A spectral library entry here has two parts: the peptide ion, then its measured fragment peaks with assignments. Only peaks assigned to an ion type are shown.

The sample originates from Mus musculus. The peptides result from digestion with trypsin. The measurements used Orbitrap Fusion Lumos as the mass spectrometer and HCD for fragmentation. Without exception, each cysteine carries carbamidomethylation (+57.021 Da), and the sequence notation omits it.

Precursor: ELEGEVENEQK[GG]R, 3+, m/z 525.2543
m/z = 159.076; RelativeIntensity = 8; id = int(EG-CO)
m/z = 169.060; RelativeIntensity = 14; id = int(EG-H2O)
m/z = 175.118; RelativeIntensity = 28; id = y1
m/z = 187.071; RelativeIntensity = 37; id = int(EG)
m/z = 201.123; RelativeIntensity = 19; id = int(EV-CO)
m/z = 215.139; RelativeIntensity = 65; id = a2
m/z = 225.124; RelativeIntensity = 38; id = b2-H2O
m/z = 229.118; RelativeIntensity = 19; id = int(EV)
m/z = 243.133; RelativeIntensity = 16; id = b2
m/z = 286.139; RelativeIntensity = 13; id = int(GEV)
m/z = 298.103; RelativeIntensity = 29; id = int(EGE-H2O)
m/z = 316.115; RelativeIntensity = 20; id = int(EGE)
m/z = 354.167; RelativeIntensity = 18; id = b3-H2O
m/z = 394.703; RelativeIntensity = 13; id = y5^2+
m/z = 415.183; RelativeIntensity = 11; id = int(EGEV)
m/z = 417.257; RelativeIntensity = 29; id = y2
m/z = 450.220; RelativeIntensity = 26; id = y6-H2O^2+
m/z = 459.226; RelativeIntensity = 17; id = y6^2+
m/z = 508.761; RelativeIntensity = 40; id = y7^2+
m/z = 540.232; RelativeIntensity = 9; id = b5-H2O
m/z = 545.316; RelativeIntensity = 51; id = y3
m/z = 573.281; RelativeIntensity = 9; id = y8^2+
m/z = 593.281; RelativeIntensity = 13; id = y9-NH3^2+
m/z = 601.792; RelativeIntensity = 35; id = y9^2+
m/z = 657.308; RelativeIntensity = 29; id = b6
m/z = 666.314; RelativeIntensity = 17; id = y10^2+
m/z = 674.358; RelativeIntensity = 36; id = y4
m/z = 771.376; RelativeIntensity = 21; id = y5-NH3
m/z = 788.399; RelativeIntensity = 100; id = y5
m/z = 899.428; RelativeIntensity = 14; id = y6-H2O
m/z = 900.418; RelativeIntensity = 28; id = y6-NH3
m/z = 917.438; RelativeIntensity = 84; id = y6
m/z = 1016.506; RelativeIntensity = 22; id = y7
Confidence: 0.99

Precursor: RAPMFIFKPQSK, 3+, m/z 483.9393
m/z = 129.102; RelativeIntensity = 35; id = y1-H2O
m/z = 130.086; RelativeIntensity = 5; id = y1-NH3
m/z = 147.112; RelativeIntensity = 6; id = y1
m/z = 226.117; RelativeIntensity = 15; id = int(PQ)
m/z = 228.144; RelativeIntensity = 11; id = b2
m/z = 234.143; RelativeIntensity = 8; id = y2
m/z = 276.170; RelativeIntensity = 8; id = int(FK)
m/z = 313.149; RelativeIntensity = 6; id = int(PQS)
m/z = 325.196; RelativeIntensity = 3; id = b3
m/z = 344.192; RelativeIntensity = 3; id = y3-H2O
m/z = 345.175; RelativeIntensity = 3; id = y3-NH3
m/z = 362.202; RelativeIntensity = 3; id = y3
m/z = 367.711; RelativeIntensity = 6; id = y6^2+
m/z = 428.244; RelativeIntensity = 8; id = a4
m/z = 441.245; RelativeIntensity = 9; id = y4-H2O
m/z = 442.231; RelativeIntensity = 4; id = y4-NH3
m/z = 456.236; RelativeIntensity = 62; id = b4
m/z = 459.255; RelativeIntensity = 91; id = y4
m/z = 478.261; RelativeIntensity = 3; id = prec-NH3^3+
m/z = 569.336; RelativeIntensity = 5; id = y5-H2O
m/z = 575.310; RelativeIntensity = 21; id = a5
m/z = 587.349; RelativeIntensity = 18; id = y5
m/z = 603.303; RelativeIntensity = 100; id = b5
m/z = 688.392; RelativeIntensity = 15; id = a6
m/z = 716.393; RelativeIntensity = 33; id = b6
m/z = 734.415; RelativeIntensity = 47; id = y6
m/z = 835.461; RelativeIntensity = 10; id = a7
m/z = 847.503; RelativeIntensity = 14; id = y7
m/z = 863.455; RelativeIntensity = 16; id = b7
m/z = 991.552; RelativeIntensity = 6; id = b8
m/z = 994.571; RelativeIntensity = 5; id = y8
Confidence: 0.99

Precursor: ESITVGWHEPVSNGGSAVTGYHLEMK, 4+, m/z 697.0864
m/z = 173.128; RelativeIntensity = 15; id = int(SI-CO)
m/z = 189.086; RelativeIntensity = 6; id = a2
m/z = 197.128; RelativeIntensity = 5; id = int(PV)
m/z = 199.070; RelativeIntensity = 12; id = b2-H2O
m/z = 201.122; RelativeIntensity = 8; id = int(SI)
m/z = 215.138; RelativeIntensity = 7; id = int(IT)
m/z = 217.081; RelativeIntensity = 10; id = b2
m/z = 266.148; RelativeIntensity = 6; id = int(PVS-H2O)
m/z = 267.108; RelativeIntensity = 8; id = int(HE)
m/z = 278.152; RelativeIntensity = 17; id = y2
m/z = 284.159; RelativeIntensity = 10; id = int(PVS)
m/z = 312.154; RelativeIntensity = 11; id = b3-H2O
m/z = 381.167; RelativeIntensity = 11; id = int(GWH)
m/z = 389.185; RelativeIntensity = 5; id = y3-H2O
m/z = 407.196; RelativeIntensity = 7; id = y3
m/z = 413.203; RelativeIntensity = 37; id = b4-H2O
m/z = 489.737; RelativeIntensity = 16; id = y8^2+
m/z = 510.208; RelativeIntensity = 23; id = int(GWHE)
m/z = 512.268; RelativeIntensity = 5; id = b5-H2O
m/z = 520.278; RelativeIntensity = 11; id = y4
m/z = 539.272; RelativeIntensity = 8; id = y9^2+
m/z = 574.789; RelativeIntensity = 7; id = y10^2+
m/z = 657.335; RelativeIntensity = 19; id = y5
m/z = 675.324; RelativeIntensity = 7; id = y13^2+
m/z = 710.324; RelativeIntensity = 10; id = b13-NH3^2+
m/z = 775.867; RelativeIntensity = 8; id = b15^2+
m/z = 776.368; RelativeIntensity = 9; id = b15^2+ M+1
m/z = 820.400; RelativeIntensity = 10; id = y6
m/z = 865.422; RelativeIntensity = 7; id = y17-NH3^2+
m/z = 873.930; RelativeIntensity = 14; id = y17^2+
m/z = 877.423; RelativeIntensity = 46; id = y7
m/z = 960.465; RelativeIntensity = 6; id = y8-H2O
m/z = 978.473; RelativeIntensity = 100; id = y8
m/z = 1021.465; RelativeIntensity = 14; id = b9-H2O
m/z = 1077.544; RelativeIntensity = 32; id = y9
m/z = 1148.573; RelativeIntensity = 18; id = y10
m/z = 1217.586; RelativeIntensity = 6; id = b11-H2O
m/z = 1235.613; RelativeIntensity = 9; id = b11
m/z = 1292.635; RelativeIntensity = 7; id = y12
m/z = 1349.653; RelativeIntensity = 7; id = y13
Confidence: 0.99

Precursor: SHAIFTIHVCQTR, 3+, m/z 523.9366
m/z = 157.133; RelativeIntensity = 9; id = int(AI-CO)
m/z = 175.119; RelativeIntensity = 10; id = y1
m/z = 185.128; RelativeIntensity = 6; id = int(AI)
m/z = 197.103; RelativeIntensity = 16; id = a2
m/z = 207.088; RelativeIntensity = 6; id = b2-H2O
m/z = 225.098; RelativeIntensity = 100; id = b2
m/z = 278.124; RelativeIntensity = 5; id = b3-H2O
m/z = 296.135; RelativeIntensity = 26; id = b3
m/z = 400.695; RelativeIntensity = 43; id = y6^2+
m/z = 409.217; RelativeIntensity = 9; id = b4
m/z = 433.243; RelativeIntensity = 10; id = int(AIFT)
m/z = 454.243; RelativeIntensity = 11; id = b8^2+
m/z = 457.236; RelativeIntensity = 8; id = y7^2+
m/z = 494.925; RelativeIntensity = 26; id = y12^3+
m/z = 495.262; RelativeIntensity = 27; id = y12^3+ M+1
m/z = 507.760; RelativeIntensity = 14; id = y8^2+
m/z = 564.255; RelativeIntensity = 54; id = y4
m/z = 581.295; RelativeIntensity = 42; id = y9^2+
m/z = 637.836; RelativeIntensity = 24; id = y10^2+
m/z = 639.324; RelativeIntensity = 15; id = b6-H2O
m/z = 657.333; RelativeIntensity = 10; id = b6
m/z = 663.322; RelativeIntensity = 66; id = y5
m/z = 673.356; RelativeIntensity = 67; id = y11^2+
m/z = 752.403; RelativeIntensity = 50; id = b7-H2O
m/z = 770.417; RelativeIntensity = 6; id = b7
m/z = 800.378; RelativeIntensity = 69; id = y6
m/z = 913.460; RelativeIntensity = 17; id = y7
m/z = 1014.514; RelativeIntensity = 16; id = y8
m/z = 1161.575; RelativeIntensity = 13; id = y9
Confidence: 0.99

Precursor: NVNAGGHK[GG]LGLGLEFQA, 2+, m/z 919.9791
m/z = 186.085; RelativeIntensity = 15; id = int(AGG)
m/z = 186.124; RelativeIntensity = 100; id = a2
m/z = 200.103; RelativeIntensity = 52; id = y2-H2O
m/z = 201.087; RelativeIntensity = 47; id = y2-NH3
m/z = 214.118; RelativeIntensity = 60; id = b2
m/z = 218.113; RelativeIntensity = 36; id = y2
m/z = 300.156; RelativeIntensity = 19; id = int(GLE)
m/z = 328.161; RelativeIntensity = 28; id = b3
m/z = 348.156; RelativeIntensity = 22; id = y3-NH3
m/z = 365.182; RelativeIntensity = 26; id = y3
m/z = 399.199; RelativeIntensity = 16; id = b4
m/z = 650.300; RelativeIntensity = 27; id = b7
m/z = 892.441; RelativeIntensity = 26; id = b8
m/z = 911.454; RelativeIntensity = 22; id = prec-NH3^2+
m/z = 947.516; RelativeIntensity = 14; id = y9
m/z = 1005.516; RelativeIntensity = 39; id = b9
m/z = 1062.539; RelativeIntensity = 21; id = b10
m/z = 1147.625; RelativeIntensity = 21; id = a11
m/z = 1175.618; RelativeIntensity = 36; id = b11
m/z = 1232.647; RelativeIntensity = 20; id = b12
m/z = 1345.727; RelativeIntensity = 26; id = b13
m/z = 1457.746; RelativeIntensity = 13; id = b14-NH3
m/z = 1474.767; RelativeIntensity = 32; id = b14
m/z = 1475.767; RelativeIntensity = 37; id = b14 M+1
Confidence: 0.99

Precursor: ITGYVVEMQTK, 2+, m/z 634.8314
m/z = 129.102; RelativeIntensity = 12; id = y1-H2O
m/z = 130.086; RelativeIntensity = 3; id = y1-NH3
m/z = 136.075; RelativeIntensity = 23; id = immonium Y
m/z = 147.113; RelativeIntensity = 6; id = y1
m/z = 159.076; RelativeIntensity = 3; id = int(TG)
m/z = 187.144; RelativeIntensity = 68; id = a2
m/z = 193.097; RelativeIntensity = 10; id = int(GY-CO)
m/z = 197.128; RelativeIntensity = 10; id = b2-H2O
m/z = 215.138; RelativeIntensity = 42; id = b2
m/z = 221.091; RelativeIntensity = 7; id = int(GY)
m/z = 229.118; RelativeIntensity = 4; id = int(VE)
m/z = 235.144; RelativeIntensity = 5; id = int(YV-CO)
m/z = 248.160; RelativeIntensity = 11; id = y2
m/z = 254.150; RelativeIntensity = 34; id = b3-H2O
m/z = 260.106; RelativeIntensity = 5; id = int(MQ)
m/z = 263.139; RelativeIntensity = 3; id = int(YV)
m/z = 272.160; RelativeIntensity = 9; id = b3
m/z = 320.161; RelativeIntensity = 10; id = int(GYV)
m/z = 322.140; RelativeIntensity = 28; id = int(TGY)
m/z = 328.186; RelativeIntensity = 5; id = int(VVE)
m/z = 358.209; RelativeIntensity = 8; id = y3-H2O
m/z = 359.192; RelativeIntensity = 8; id = y3-NH3
m/z = 376.217; RelativeIntensity = 14; id = y3
m/z = 389.151; RelativeIntensity = 4; id = int(EMQ)
m/z = 407.229; RelativeIntensity = 31; id = a4
m/z = 419.227; RelativeIntensity = 4; id = int(GYVV)
m/z = 421.207; RelativeIntensity = 19; id = int(TGYV)
m/z = 435.224; RelativeIntensity = 8; id = b4
m/z = 488.218; RelativeIntensity = 4; id = int(VEMQ)
m/z = 506.296; RelativeIntensity = 4; id = a5
m/z = 507.261; RelativeIntensity = 36; id = y4
m/z = 534.288; RelativeIntensity = 3; id = b5
m/z = 618.296; RelativeIntensity = 8; id = y5-H2O
m/z = 717.354; RelativeIntensity = 3; id = y6-H2O
m/z = 718.351; RelativeIntensity = 3; id = y6-NH3
m/z = 735.372; RelativeIntensity = 100; id = y6
m/z = 834.436; RelativeIntensity = 76; id = y7
m/z = 997.496; RelativeIntensity = 17; id = y8
m/z = 1037.499; RelativeIntensity = 4; id = y9-NH3
m/z = 1054.526; RelativeIntensity = 97; id = y9
m/z = 1137.552; RelativeIntensity = 4; id = y10-H2O
m/z = 1155.564; RelativeIntensity = 44; id = y10
Confidence: 0.99